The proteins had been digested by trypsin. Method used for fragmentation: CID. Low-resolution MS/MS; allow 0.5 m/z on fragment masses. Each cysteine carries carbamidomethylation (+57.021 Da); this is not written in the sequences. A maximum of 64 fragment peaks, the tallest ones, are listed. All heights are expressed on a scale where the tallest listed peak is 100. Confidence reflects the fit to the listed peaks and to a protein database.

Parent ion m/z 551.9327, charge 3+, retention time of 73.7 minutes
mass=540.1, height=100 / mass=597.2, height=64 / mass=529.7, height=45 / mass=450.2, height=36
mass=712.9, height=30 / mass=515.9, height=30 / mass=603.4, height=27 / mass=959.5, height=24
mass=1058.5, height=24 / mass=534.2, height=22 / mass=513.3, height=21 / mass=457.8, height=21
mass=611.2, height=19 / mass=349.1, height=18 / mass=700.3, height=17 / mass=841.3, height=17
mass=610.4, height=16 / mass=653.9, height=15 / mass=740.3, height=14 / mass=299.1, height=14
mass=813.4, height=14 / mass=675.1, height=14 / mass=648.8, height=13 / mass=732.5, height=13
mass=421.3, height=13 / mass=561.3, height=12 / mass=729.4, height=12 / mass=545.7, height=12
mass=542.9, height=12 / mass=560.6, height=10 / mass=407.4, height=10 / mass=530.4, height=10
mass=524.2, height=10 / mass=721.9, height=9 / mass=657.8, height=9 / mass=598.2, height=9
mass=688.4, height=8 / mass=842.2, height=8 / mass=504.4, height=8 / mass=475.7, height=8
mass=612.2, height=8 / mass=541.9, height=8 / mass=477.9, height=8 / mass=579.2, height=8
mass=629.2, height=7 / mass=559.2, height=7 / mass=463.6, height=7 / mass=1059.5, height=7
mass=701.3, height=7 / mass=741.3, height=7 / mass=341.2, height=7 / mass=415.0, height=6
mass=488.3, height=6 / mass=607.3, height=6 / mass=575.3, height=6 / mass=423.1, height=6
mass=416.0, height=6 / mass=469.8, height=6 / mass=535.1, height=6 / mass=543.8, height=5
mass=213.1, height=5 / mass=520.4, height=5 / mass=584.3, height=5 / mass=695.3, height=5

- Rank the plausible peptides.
  DGDEVLALTESTFEK
ID confidence: 99%

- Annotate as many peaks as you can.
  423.1 is y3; 524.2 is y4; 611.2 is y5; 740.3 is y6; 841.3 is y7; 421.3 is y7++; 477.9 is y8++; 629.2 is b6; 700.3 is b7; 813.4 is b8; 407.4 is b8++; 457.8 is b9++; 610.4 is y11-H2O++; 607.3 is b12-H2O++; 513.3 is y9++ or b10-H2O++; 612.2 is y5 13C; 701.3 is b7 13C; 842.2 is y7 13C

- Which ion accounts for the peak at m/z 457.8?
  At m/z 457.8: b9++, corresponding to the first 9 residues (DGDEVLALT), charge 2+.

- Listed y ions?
  y3, y4, y5, y6, y7 and y8.

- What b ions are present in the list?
  b6, b7, b8 and b9.

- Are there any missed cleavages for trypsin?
  No missed sites.